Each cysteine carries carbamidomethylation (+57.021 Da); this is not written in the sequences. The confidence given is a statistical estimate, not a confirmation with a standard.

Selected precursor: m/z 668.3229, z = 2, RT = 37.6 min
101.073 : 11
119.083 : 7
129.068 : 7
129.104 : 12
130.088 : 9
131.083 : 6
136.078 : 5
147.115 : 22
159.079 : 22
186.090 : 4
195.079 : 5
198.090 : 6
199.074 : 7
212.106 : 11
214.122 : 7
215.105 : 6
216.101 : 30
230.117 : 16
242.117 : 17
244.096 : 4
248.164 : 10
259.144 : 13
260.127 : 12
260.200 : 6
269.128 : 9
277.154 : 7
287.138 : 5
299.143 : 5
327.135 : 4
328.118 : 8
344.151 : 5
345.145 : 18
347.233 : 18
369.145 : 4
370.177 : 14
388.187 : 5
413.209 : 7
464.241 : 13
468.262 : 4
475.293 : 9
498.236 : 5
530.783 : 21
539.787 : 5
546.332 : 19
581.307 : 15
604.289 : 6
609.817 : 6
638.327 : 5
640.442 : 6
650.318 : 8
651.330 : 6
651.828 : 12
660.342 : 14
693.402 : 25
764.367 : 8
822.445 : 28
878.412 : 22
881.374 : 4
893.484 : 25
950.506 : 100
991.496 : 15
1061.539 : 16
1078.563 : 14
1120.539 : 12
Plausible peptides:
  TNELNNWSETK, confident
Modified residues: none; Calculated mass: 1334.6103 Da; From protein: Adenine DNA glycosylase (mutY, A0A7Z8D1N1); Protein positions: 2-12; Protein's organism: Carnobacterium divergens; Measured neutral mass: 1334.631 Da; Residues whose order the peaks leave open: T1-N2, S8-E9
Labelled peaks:
101.073 : 11 <unknown>
119.083 : 7 <unknown>
129.068 : 7 <unknown>
129.104 : 12 <y1-H2O>
130.088 : 9 <y1-NH3>
131.083 : 6 <unknown>
136.078 : 5 <unknown>
147.115 : 22 <y1>
159.079 : 22 <unknown>
186.090 : 4 <unknown>
195.079 : 5 <unknown>
198.090 : 6 <b2-H2O>
199.074 : 7 <b2-NH3>
212.106 : 11 <unknown>
214.122 : 7 <unknown>
215.105 : 6 <unknown>
216.101 : 30 <b2>
230.117 : 16 <unknown>
242.117 : 17 <unknown>
244.096 : 4 <unknown>
248.164 : 10 <y2>
259.144 : 13 <unknown>
260.127 : 12 <unknown>
260.200 : 6 <unknown>
269.128 : 9 <unknown>
277.154 : 7 <unknown>
287.138 : 5 <unknown>
299.143 : 5 <unknown>
327.135 : 4 <b3-H2O>
328.118 : 8 <b3-NH3>
344.151 : 5 <unknown>
345.145 : 18 <b3>
347.233 : 18 <unknown>
369.145 : 4 <unknown>
370.177 : 14 <unknown>
388.187 : 5 <unknown>
413.209 : 7 <unknown>
464.241 : 13 <y4>
468.262 : 4 <unknown>
475.293 : 9 <unknown>
498.236 : 5 <unknown>
530.783 : 21 <unknown>
539.787 : 5 <unknown>
546.332 : 19 <unknown>
581.307 : 15 <unknown>
604.289 : 6 <unknown>
609.817 : 6 <unknown>
638.327 : 5 <unknown>
640.442 : 6 <unknown>
650.318 : 8 <y5>
651.330 : 6 <unknown>
651.828 : 12 <unknown>
660.342 : 14 <unknown>
693.402 : 25 <unknown>
764.367 : 8 <y6>
822.445 : 28 <unknown>
878.412 : 22 <y7>
881.374 : 4 <unknown>
893.484 : 25 <unknown>
950.506 : 100 <unknown>
991.496 : 15 <y8>
1061.539 : 16 <unknown>
1078.563 : 14 <unknown>
1120.539 : 12 <y9>

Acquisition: The digest was prepared with trypsin. The mass spectrometer used was Q Exactive HF-X, with HCD as the fragmentation method.